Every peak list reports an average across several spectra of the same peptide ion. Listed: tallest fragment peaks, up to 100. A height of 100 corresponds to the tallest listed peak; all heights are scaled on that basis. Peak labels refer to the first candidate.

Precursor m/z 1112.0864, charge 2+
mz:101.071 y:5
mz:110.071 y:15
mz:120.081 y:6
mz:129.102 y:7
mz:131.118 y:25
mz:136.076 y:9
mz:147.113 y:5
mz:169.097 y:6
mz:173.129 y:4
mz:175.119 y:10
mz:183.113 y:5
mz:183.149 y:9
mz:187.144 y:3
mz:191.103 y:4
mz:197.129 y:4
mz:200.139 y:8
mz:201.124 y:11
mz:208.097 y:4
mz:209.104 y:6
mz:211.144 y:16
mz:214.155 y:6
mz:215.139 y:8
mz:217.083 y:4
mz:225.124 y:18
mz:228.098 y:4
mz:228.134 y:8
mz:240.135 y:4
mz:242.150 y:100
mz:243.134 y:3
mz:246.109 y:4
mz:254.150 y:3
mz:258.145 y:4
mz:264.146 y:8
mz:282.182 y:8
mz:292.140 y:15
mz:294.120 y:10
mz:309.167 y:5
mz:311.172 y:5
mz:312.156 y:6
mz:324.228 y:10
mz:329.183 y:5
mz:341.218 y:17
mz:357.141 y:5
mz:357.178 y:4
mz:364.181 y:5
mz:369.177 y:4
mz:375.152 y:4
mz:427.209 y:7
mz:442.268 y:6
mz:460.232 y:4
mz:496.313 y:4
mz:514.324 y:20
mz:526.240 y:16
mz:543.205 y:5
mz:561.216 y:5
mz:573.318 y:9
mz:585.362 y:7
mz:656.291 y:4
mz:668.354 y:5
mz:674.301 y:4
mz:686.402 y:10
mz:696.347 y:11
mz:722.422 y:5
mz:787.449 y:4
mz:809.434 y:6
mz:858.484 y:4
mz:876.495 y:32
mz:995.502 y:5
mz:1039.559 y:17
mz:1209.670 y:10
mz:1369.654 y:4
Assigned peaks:
101.071 imm(Q)
110.071 imm(H)
136.076 imm(Y)
169.097 int AP
173.129 int VT-CO
183.113 int VT-H2O
183.149 int PL-CO
187.144 int LT-CO
191.103 y2+
197.129 int LT-H2O
200.139 int QV-CO
201.124 int VT
209.104 int HA
211.144 int PL
214.155 a2+
215.139 int LT
217.083 int SE
225.124 b2-NH3+
228.098 int TGS-H2O
228.134 int QV
240.135 int VTG-H2O
242.150 b2+
243.134 int EL
246.109 int TGS
258.145 int VTG
282.182 int APL
292.140 int PGH
311.172 int QVT-H2O
324.228 int PLL
329.183 int QVT
341.218 b3+
357.178 int GELG
375.152 int TGSE
442.268 b4+
460.232 int PGHAP
496.313 y5-H2O+
514.324 y5+
573.318 int PGHAPL
585.362 y6+
722.422 y7+
858.484 y9-H2O+
876.495 y9+
1039.559 y10+
1209.670 y12+
Peptide: IQVTGSEGELGIYPGHAPLLTA (confidence 0.90)
Mods: none
Monoisotopic mass: 2222.1583 Da
Source protein: ATP synthase epsilon chain (atpC, P0A6E6)
Position in protein: 24-45

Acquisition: This one is from Escherichia coli. Tandem mass spectra were obtained by HCD.